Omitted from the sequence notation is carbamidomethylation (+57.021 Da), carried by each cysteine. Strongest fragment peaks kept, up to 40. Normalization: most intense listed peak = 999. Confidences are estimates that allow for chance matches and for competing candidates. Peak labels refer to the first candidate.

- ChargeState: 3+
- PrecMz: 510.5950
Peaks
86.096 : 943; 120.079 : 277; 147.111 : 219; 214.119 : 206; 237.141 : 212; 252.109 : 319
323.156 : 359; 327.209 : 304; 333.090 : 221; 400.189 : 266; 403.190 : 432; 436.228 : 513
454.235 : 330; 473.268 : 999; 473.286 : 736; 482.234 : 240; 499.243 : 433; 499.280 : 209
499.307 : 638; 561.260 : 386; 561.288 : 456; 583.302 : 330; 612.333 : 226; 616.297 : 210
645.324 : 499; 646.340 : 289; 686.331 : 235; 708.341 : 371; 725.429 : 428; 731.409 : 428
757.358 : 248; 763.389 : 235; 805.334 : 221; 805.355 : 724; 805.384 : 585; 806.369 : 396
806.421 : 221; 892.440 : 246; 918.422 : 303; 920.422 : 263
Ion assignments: 86.096 is imm L/I | 147.111 is y1 | 237.141 is y5 2+ | 400.189 is b4 | 473.268 is y5 | 499.243 is b5 | 612.333 is b6 | 645.324 is y7 | 725.429 is b7 | 805.355 is y8 | 918.422 is y9
First choice: GDINVLLCGDPGTAK (secure, 99%)
PTMs: only the fixed ones; Intensity explained: 35%; Backbone bonds with an ion: 7 of 14; Protein's organism: Homo sapiens; Order not fixed by the main ion series: G1-N4, G9-D10, P11-A14

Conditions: In terms of species, the sample is from Homo sapiens. Experimental condition: material: induced pluripotent stem cells; strain: 32R1-P32. Protein cleavage by trypsin. Instrument for these spectra: TripleTOF 5600.